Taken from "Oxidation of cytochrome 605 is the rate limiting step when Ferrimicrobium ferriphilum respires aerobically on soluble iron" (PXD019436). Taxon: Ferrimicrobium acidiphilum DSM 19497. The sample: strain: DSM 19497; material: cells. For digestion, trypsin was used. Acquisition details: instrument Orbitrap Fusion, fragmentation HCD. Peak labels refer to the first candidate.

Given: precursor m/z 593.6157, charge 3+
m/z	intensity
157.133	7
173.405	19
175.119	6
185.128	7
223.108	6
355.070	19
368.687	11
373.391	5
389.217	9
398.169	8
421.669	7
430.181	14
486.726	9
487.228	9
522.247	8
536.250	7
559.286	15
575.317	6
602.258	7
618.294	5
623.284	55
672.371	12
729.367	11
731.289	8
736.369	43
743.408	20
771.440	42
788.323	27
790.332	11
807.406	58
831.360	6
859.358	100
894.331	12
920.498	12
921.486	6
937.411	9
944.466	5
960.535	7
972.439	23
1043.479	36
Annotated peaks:
m/z 175.119: y(1) +R
m/z 389.217: y(3) +VD
m/z 536.250: y(4) +M[+15.9949]
m/z 623.284: y(5) +S
m/z 736.369: y(6) +L
m/z 368.687: y(6)^2+
m/z 807.406: y(7) +A
m/z 920.498: y(8) +I
m/z 602.258: b(5)
m/z 731.289: b(6) +E
m/z 788.323: b(7) +G
m/z 859.358: b(8) +A
m/z 430.181: b(8)^2+
m/z 972.439: b(9) +I
m/z 486.726: b(9)^2+
m/z 1043.479: b(10) +A
m/z 522.247: b(10)^2+
m/z 559.286: y(5)-CH4SO
m/z 672.371: y(6)-CH4SO
m/z 743.408: y(7)-CH4SO
m/z 421.669: b(8)-NH3^2+
m/z 831.360: a(8)
m/z 157.133: int. AI-CO
m/z 185.128: int. AI
m/z 487.228: int. RENS
Leading candidate: DRENSEGAIALSM[+15.9949]VDR (confidence 0.99)
Modified residues: oxidation on M13
Formula: C70H119N23O29S
Precursor error: -0.7 ppm
Bonds covered: 10 of 15
Protein: Elongation factor Ts (tsf, A0A0D8FVW0)
Species: Ferrimicrobium acidiphilum
Peptide ends: one end was not made by the enzyme